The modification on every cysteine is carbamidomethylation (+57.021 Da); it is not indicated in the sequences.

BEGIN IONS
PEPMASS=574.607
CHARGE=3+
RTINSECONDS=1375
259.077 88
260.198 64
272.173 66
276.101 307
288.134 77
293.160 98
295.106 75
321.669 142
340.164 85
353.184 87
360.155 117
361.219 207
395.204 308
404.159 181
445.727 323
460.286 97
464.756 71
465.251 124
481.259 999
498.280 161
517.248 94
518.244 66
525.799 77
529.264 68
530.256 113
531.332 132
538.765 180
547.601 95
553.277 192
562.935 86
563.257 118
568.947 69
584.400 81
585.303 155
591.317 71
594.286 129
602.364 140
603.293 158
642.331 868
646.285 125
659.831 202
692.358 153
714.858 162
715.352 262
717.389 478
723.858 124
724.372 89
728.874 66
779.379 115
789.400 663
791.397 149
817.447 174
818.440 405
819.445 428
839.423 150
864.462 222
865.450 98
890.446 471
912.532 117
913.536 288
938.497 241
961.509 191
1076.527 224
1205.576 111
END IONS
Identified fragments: 361.219 (y3 +SVR) | 498.280 (y4 +H) | 585.303 (y5 +S) | 293.160 (y5++) | 642.331 (y6 +G) | 321.669 (y6++) | 789.400 (y7 +F) | 395.204 (y7++) | 890.446 (y8 +T) | 445.727 (y8++) | 1076.527 (y9 +W) | 538.765 (y9++) | 1205.576 (y10 +E) | 603.293 (y10++) | 659.831 (y11++ +L) | 723.858 (y12++ +Q) | 276.101 (b2 +M(+15.99)Q) | 404.159 (b3 +Q) | 517.248 (b4 +L) | 646.285 (b5 +E) | 530.256 (y9-NH3++) | 594.286 (y10-H2O++) | 714.858 (y12-H2O++) | 715.352 (y12-NH3++) | 779.379 (y13-NH3++) | 259.077 (b2-NH3) | 340.164 (b3-CH4SO) | 553.277 (p-CH4SO+++) | 288.134 (int WT)
ID: M(+15.99)QQLEWTFGSHSVR
Reliability: very strong, 99%
Other contenders: none close
Molecular formula: C75H112N22O23S
Calculated monoisotopic mass: 1720.7991 Da
Matched intensity: 52%
Protein's organism: Myxococcus xanthus
Measured neutral mass: 1720.799 Da

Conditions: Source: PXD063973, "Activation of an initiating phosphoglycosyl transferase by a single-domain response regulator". The sample derives from Myxococcus xanthus DK 1622. Conditions of this sample: strain: DK1622 background; material: cells. Enzyme used for proteolysis: trypsin. Instrument: Orbitrap Exploris 480; fragmentation: HCD.